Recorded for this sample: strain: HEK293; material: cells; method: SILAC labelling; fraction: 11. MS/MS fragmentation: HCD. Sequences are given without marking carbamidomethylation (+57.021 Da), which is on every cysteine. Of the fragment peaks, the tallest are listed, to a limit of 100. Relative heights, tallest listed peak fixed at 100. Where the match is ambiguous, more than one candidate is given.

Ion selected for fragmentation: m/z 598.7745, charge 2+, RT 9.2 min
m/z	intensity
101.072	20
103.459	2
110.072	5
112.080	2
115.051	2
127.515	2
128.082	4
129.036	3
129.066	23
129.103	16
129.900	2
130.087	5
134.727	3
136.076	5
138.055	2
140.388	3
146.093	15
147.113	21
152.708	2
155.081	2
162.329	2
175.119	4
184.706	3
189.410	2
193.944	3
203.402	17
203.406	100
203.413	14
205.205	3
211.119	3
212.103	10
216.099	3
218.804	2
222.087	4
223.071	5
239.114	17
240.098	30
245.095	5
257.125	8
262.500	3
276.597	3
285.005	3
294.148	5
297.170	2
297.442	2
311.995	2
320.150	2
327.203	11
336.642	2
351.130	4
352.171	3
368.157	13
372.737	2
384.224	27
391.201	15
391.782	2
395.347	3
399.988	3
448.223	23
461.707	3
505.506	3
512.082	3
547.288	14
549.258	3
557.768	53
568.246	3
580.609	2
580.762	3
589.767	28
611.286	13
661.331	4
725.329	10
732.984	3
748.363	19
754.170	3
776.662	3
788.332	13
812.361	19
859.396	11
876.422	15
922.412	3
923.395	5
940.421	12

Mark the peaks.
ion	m/z
y1	147.113
y2	294.148
y3	391.201
y4	448.223
y5	611.286
y6	725.329
y7	812.361
y8	940.421
b2	257.125
y1-H2O	129.103
y1-NH3	130.087
y3-CH4SO	327.203
y4-CH4SO	384.224
y5-CH4SO	547.288
y6-CH4SO	661.331
y7-CH4SO	748.363
y8-CH4SO	876.422
y8-H2O	922.412
y8-NH3	923.395
y8-H2O 2+	461.707
b2-H2O	239.114
b2-NH3	240.098
b3-NH3	368.157
b5-H2O	568.246
b7-H2O	788.332
a1	101.072
parent-H2O 2+	589.767
immonium Y	136.076

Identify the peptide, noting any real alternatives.
QQQSNYGPM(ox)K
Certainty: 0.99

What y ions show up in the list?
y1, y2, y3, y4, y5, y6, y7 and y8.

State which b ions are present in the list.
b2.

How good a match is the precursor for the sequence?
Calculated m/z: 598.7719; error: +4.4 ppm.

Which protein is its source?
Heterogeneous nuclear ribonucleoprotein A3 (HNRNPA3, P51991), residues 338 to 347.